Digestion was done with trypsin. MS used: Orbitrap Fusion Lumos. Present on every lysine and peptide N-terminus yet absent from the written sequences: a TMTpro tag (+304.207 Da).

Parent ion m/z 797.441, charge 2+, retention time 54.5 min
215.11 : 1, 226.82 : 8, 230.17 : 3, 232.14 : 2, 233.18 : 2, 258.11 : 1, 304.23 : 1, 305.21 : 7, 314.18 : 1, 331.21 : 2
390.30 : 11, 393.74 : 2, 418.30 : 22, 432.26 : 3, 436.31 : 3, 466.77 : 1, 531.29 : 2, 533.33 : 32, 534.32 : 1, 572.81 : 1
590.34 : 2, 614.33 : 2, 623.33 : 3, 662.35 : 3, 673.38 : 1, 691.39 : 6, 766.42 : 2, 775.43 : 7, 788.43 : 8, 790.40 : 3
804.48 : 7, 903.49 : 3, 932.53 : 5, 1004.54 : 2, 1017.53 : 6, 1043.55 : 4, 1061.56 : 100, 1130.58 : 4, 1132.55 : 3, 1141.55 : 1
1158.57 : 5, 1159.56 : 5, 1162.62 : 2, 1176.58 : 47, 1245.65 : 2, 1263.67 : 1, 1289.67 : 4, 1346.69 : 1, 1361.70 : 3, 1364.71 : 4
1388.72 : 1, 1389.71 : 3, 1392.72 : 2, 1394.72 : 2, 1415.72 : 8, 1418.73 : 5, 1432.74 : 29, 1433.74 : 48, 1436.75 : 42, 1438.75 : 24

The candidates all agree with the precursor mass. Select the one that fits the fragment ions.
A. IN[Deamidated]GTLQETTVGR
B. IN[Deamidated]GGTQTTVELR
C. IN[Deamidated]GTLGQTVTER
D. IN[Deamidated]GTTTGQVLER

A, sequence IN[Deamidated]GTLQETTVGR. Ion types: b and y; matched: 17 for A, 6 for B, 10 for C and 8 for D.

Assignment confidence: 0.99
Assigned peaks: {"1061.56": "y10", "1176.58": "y11", "533.33": "b2", "418.30": "b1", "390.30": "a1", "788.43": "precursor-H2O 2+", "804.48": "b5", "305.21": "cleaved tag", "691.39": "b4", "1158.57": "y11-H2O", "932.53": "b6", "1159.56": "y11-NH3", "1043.55": "y10-H2O", "790.40": "y7", "432.26": "y4", "903.49": "y8", "662.35": "y6", "590.34": "b3", "1004.54": "y9", "331.21": "y3", "232.14": "y2", "1245.65": "b9-H2O", "1162.62": "b8", "1263.67": "b9", "258.11": "internal-QE", "314.18": "y3-NH3", "215.11": "y2-NH3", "673.38": "b4-H2O"}